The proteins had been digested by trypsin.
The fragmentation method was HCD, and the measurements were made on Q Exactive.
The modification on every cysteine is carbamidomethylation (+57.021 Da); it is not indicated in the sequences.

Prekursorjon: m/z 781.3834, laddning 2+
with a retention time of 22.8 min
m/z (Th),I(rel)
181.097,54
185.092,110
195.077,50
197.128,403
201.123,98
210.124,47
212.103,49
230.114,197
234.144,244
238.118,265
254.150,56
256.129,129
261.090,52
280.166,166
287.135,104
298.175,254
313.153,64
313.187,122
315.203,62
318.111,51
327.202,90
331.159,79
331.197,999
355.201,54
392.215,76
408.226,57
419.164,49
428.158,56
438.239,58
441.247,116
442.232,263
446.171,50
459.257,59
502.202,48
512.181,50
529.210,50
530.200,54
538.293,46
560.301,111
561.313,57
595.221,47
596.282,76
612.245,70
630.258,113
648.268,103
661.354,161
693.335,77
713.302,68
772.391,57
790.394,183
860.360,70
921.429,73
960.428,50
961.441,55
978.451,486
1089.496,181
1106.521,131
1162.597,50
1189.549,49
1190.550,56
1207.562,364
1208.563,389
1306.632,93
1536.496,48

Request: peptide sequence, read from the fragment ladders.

Precursor m/z 781.3834, charge 2+, neutral mass 1560.752 Da.

y series from the C-terminal end, starting value H2O + H+ (19.018):
y2 234.144: +215.126 = a gap that may be K + S (this step gives no order)
y3 331.197: +97.053 = P
y4 459.257: +128.060 = Q
y5 560.301: +101.044 = T
y6 661.354: +101.053 = T
y7 790.394: +129.040 = E
y8 921.429: +131.035 = M
y9 978.451: +57.022 = G
y10 1106.521: +128.070 = Q
y11 1207.562: +101.041 = T
y12 1306.632: +99.070 = V
The gap from the last y ion to the whole peptide (MH+) is 255.13, which corresponds to a gap (residues unknown)

Reading the b ions from the N-terminus, with a proton (1.007) as the start:
b ion 256.129: +255.122 = a gap (residues unknown)
b ion 355.201: +99.072 = V

Reading, N- to C-terminus: {255.122}VTQGMETTQP{215.126} (unresolved stretches are given as masses).

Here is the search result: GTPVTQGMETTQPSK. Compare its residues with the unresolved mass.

255.122: GTP, 255.122 by calculation
215.126: SK, 215.127 by calculation
Total: 1560.745 Da calculated, 1560.752 Da from the precursor.

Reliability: 0.99
Labelled peaks: 331.197 = y3, 978.451 = y9, 197.128 = int. PV, 1208.563 = y11 13C, 1207.562 = y11, 238.118 = b3-H2O, 442.232 = y4-NH3, 298.175 = int. TPV, 234.144 = y2, 230.114 = int. TQ, 790.394 = y7, 1089.496 = y10-NH3, 280.166 = int. TPV-H2O, 661.354 = y6, 1106.521 = y10, 256.129 = b3, 313.187 = y3-H2O, 441.247 = y4-H2O, 560.301 = y5, 185.092 = int. PS, 287.135 = int. TQG, 201.123 = int. VT, 1306.632 = y12, 327.202 = a4, 331.159 = int. TTQ, 693.335 = y13-H2O 2+, 921.429 = y8, 313.153 = int. QPS, 459.257 = y4, 438.239 = b5-H2O, 772.391 = y7-H2O, 1190.550 = y11-NH3, 961.441 = y9-NH3, 355.201 = b4, 261.090 = int. ME, 318.111 = int. GME, 446.171 = int. QGME, 1189.549 = y11-H2O, 212.103 = int. TQ-H2O